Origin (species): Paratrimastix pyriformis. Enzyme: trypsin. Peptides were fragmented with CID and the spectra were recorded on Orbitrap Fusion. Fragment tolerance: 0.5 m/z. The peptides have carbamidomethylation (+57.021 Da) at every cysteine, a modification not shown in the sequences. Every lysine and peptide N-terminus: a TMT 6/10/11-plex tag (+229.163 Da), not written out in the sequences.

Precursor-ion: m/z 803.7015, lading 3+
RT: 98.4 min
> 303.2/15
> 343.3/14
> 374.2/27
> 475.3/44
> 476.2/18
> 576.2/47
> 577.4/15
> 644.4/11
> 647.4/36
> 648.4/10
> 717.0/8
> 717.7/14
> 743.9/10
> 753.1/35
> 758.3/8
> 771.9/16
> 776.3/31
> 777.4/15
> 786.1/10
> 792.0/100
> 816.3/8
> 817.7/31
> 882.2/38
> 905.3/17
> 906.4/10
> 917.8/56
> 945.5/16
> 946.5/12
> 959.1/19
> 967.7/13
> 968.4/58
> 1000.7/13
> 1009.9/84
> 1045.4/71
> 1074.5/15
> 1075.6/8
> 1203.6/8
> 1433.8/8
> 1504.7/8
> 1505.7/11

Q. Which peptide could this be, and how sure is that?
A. IGPFGDEEEDDAEEATTAQR (99%)

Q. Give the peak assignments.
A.
303.2	y(2)
374.2	y(3)
475.3	y(4)
576.2	y(5)
647.4	y(6)
776.3	y(7)
905.3	y(8)
343.3	b(1)
644.4	b(4)
816.3	b(6)
945.5	b(7)
1074.5	b(8)
1203.6	b(9)
1433.8	b(11)
717.7	b(11) 2+
1504.7	b(12)
753.1	b(12) 2+
817.7	b(13) 2+
882.2	b(14) 2+
917.8	b(15) 2+
968.4	b(16) 2+
758.3	y(7)-H2O
743.9	b(12)-H2O 2+
959.1	b(16)-H2O 2+
476.2	y(4) isotope
577.4	y(5) isotope
648.4	y(6) isotope
777.4	y(7) isotope
906.4	y(8) isotope
946.5	b(7) isotope
1075.6	b(8) isotope